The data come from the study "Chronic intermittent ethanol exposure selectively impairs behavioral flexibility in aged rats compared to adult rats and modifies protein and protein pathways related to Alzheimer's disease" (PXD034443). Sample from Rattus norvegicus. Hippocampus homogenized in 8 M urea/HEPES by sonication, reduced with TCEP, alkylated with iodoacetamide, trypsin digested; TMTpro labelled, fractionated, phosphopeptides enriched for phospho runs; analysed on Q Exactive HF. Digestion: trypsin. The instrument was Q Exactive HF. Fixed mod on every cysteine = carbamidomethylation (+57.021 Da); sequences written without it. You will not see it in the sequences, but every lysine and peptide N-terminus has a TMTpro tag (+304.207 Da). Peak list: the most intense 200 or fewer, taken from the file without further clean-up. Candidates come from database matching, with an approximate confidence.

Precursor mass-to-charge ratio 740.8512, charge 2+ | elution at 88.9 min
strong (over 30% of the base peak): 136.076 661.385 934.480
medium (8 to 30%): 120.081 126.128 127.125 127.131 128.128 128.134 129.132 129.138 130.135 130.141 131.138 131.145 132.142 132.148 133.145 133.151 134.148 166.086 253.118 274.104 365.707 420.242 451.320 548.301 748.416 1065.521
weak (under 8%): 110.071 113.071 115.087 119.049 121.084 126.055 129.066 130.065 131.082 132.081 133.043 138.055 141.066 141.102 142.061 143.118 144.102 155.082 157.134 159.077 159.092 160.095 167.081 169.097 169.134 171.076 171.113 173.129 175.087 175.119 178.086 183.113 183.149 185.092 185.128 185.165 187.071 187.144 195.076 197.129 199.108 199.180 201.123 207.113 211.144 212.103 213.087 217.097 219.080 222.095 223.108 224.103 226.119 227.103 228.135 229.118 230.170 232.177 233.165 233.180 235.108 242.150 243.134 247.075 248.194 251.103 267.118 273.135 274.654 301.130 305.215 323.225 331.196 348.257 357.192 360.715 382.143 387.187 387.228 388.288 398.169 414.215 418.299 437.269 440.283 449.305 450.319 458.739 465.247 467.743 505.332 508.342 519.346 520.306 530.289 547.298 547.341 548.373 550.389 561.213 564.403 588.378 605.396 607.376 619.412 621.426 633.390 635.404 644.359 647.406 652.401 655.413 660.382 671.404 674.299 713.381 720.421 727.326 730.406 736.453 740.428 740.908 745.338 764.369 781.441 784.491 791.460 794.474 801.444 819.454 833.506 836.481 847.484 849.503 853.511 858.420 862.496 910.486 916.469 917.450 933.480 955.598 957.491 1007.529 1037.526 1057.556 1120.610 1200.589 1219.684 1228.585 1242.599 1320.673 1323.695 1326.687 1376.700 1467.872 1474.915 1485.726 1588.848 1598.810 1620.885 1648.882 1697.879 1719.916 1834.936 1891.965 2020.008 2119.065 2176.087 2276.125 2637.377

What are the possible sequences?
DQLSADMYSF
ID confidence: 0.99

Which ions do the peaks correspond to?
120.081 -> immonium F | 121.084 -> immonium F+i | 126.128 -> reporter | 127.125 -> reporter | 127.131 -> reporter | 128.128 -> reporter | 128.134 -> reporter | 129.132 -> reporter | 129.138 -> reporter | 130.135 -> reporter | 130.141 -> reporter | 131.082 -> internal-SA-CO | 131.138 -> reporter | 131.145 -> reporter | 132.142 -> reporter | 132.148 -> reporter | 133.145 -> reporter | 133.151 -> reporter | 134.148 -> reporter | 136.076 -> immonium Y | 141.066 -> internal-SA-H2O | 159.077 -> internal-SA | 166.086 -> y1 | 173.129 -> internal-LS-CO | 183.113 -> internal-LS-H2O | 187.071 -> internal-AD | 201.123 -> internal-LS | 219.080 -> internal-DM-CO | 223.108 -> internal-YS-CO | 235.108 -> y2-H2O | 242.150 -> internal-QL | 247.075 -> internal-DM | 251.103 -> internal-YS | 253.118 -> y2 | 274.104 -> internal-SAD | 305.215 -> whole tag | 382.143 -> internal-MYS | 387.187 -> internal-LSAD | 398.169 -> y3-H2O | 420.242 -> b1 | 520.306 -> a2 | 530.289 -> b2-H2O | 548.301 -> b2 | 633.390 -> a3 | 644.359 -> b3-NH3 | 661.385 -> b3 | 720.421 -> a4 | 730.406 -> b4-H2O | 748.416 -> b4 | 791.460 -> a5 | 801.444 -> b5-H2O | 819.454 -> b5 | 916.469 -> b6-H2O | 917.450 -> b6-NH3 | 934.480 -> b6 | 1037.526 -> a7 | 1065.521 -> b7 | 1200.589 -> a8 | 1228.585 -> b8

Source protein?
Rho GTPase-activating protein 44 (Arhgap44, F1LQX4), residues 195 to 204.

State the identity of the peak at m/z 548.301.
Identity of m/z 548.301: b2 - the first 2 residues (DQ), charge 1+.